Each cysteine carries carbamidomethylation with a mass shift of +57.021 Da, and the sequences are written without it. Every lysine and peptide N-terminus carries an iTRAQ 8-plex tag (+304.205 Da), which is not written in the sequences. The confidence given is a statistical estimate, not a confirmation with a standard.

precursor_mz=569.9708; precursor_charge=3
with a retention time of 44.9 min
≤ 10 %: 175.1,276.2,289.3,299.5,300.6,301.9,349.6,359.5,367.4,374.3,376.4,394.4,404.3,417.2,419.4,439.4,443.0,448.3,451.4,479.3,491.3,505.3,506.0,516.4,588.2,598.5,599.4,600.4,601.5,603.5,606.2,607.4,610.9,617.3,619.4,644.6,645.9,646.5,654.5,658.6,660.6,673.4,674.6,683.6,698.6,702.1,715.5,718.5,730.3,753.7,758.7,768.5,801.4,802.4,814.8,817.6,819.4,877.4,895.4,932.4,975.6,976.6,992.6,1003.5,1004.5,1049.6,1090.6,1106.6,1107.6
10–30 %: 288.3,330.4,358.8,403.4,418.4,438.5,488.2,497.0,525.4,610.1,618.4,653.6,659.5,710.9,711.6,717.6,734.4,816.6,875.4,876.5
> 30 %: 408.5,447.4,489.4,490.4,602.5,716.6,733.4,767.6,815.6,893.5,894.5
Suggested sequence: IALGGVCDQSDIR (prob. 0.99)
PTMs: only the fixed ones
Theoretical neutral mass: 1706.8928 Da
Precursor mass error: -1.3 ppm
Neutral mass: 1706.891 Da
Order taken from the database: none
Peak assignments: 175.1 [y1], 288.3 [y2], 403.4 [y3], 490.4 [y4], 618.4 [y5], 733.4 [y6], 367.4 [y6++], 893.5 [y7], 447.4 [y7++], 992.6 [y8], 497.0 [y8++], 1049.6 [y9], 525.4 [y9++], 1106.6 [y10], 418.4 [b1], 489.4 [b2], 602.5 [b3], 659.5 [b4], 330.4 [b4++], 716.6 [b5], 815.6 [b6], 408.5 [b6++], 975.6 [b7], 610.1 [b9++], 653.6 [b10++], 710.9 [b11++], 767.6 [b12++], 600.4 [y5-H2O], 875.4 [y7-H2O], 438.5 [y7-H2O++], 702.1 [b11-H2O++], 419.4 [b1 isotope], 491.3 [y4 isotope], 603.5 [b3 isotope], 619.4 [y5 isotope], 660.6 [b4 isotope], 717.6 [b5 isotope], 734.4 [y6 isotope], 816.6 [b6 isotope], 894.5 [y7 isotope], 976.6 [b7 isotope], 1107.6 [y10 isotope]

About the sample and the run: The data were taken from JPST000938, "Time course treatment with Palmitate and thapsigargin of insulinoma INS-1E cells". The specimen is from Rattus rattus. enzyme=trypsin. Acquired on LTQ Orbitrap Velos with CID. MS2 resolution: low (0.5 m/z tolerance).